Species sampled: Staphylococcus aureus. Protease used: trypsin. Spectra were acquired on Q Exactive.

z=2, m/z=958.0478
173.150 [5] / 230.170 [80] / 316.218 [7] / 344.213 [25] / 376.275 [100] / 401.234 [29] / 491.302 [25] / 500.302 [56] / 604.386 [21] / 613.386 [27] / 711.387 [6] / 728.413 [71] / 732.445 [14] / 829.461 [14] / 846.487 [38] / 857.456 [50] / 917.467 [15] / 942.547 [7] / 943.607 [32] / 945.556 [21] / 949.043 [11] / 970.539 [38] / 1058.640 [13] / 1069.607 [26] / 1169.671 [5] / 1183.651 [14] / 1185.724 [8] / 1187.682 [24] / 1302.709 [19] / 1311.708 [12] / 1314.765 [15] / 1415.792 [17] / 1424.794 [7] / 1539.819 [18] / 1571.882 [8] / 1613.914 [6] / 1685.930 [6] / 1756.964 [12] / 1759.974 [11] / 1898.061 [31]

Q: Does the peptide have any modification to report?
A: Yes. Reportable: a TMT 6/10/11-plex tag on the N-terminus and a TMT 6/10/11-plex tag on K13.

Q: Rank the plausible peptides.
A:
#1 (tmt)-NGVIDELVNQLDK(tmt) (very high, 99%)

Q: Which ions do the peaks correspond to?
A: 376.275 y1, 230.170 whole tag, 728.413 b5, 500.302 b3, 857.456 b6, 970.539 b7, 846.487 y5, 401.234 b2, 613.386 b4, 1069.607 b8, 344.213 b1, 491.302 y2, 1187.682 y8, 604.386 y3, 945.556 y6, 1302.709 y9, 1539.819 b12, 1415.792 y10, 732.445 y4, 1183.651 b9, 829.461 y5-NH3, 1058.640 y7, 1311.708 b10, 949.043 precursor-H2O^2+, 1571.882 y12, 316.218 a1, 942.547 a7, 1424.794 b11, 711.387 b5-NH3, 1169.671 y8-H2O